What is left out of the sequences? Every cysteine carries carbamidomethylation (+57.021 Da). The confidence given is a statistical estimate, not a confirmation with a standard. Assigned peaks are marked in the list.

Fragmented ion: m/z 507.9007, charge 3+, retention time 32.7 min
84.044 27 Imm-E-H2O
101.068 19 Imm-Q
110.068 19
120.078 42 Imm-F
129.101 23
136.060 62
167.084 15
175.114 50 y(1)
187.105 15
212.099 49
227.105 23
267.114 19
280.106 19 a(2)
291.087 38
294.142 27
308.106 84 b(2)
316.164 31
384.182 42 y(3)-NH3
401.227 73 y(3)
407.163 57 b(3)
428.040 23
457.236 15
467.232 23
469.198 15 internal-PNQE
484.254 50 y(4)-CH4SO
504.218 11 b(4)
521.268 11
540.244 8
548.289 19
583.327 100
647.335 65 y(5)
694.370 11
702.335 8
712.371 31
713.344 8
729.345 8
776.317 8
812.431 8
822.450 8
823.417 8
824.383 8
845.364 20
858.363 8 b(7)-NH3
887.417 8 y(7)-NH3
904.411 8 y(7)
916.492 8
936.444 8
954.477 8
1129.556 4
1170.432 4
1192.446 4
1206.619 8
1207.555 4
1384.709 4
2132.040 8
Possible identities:
  FCVPNQEVM[Oxidation]PER	secure
Monoisotopic mass: 1520.6752 Da
Explained intensity: 45%
Bonds covered: 7 of 11
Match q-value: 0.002
Neutral mass: 1520.680 Da

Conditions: The digest was prepared with trypsin.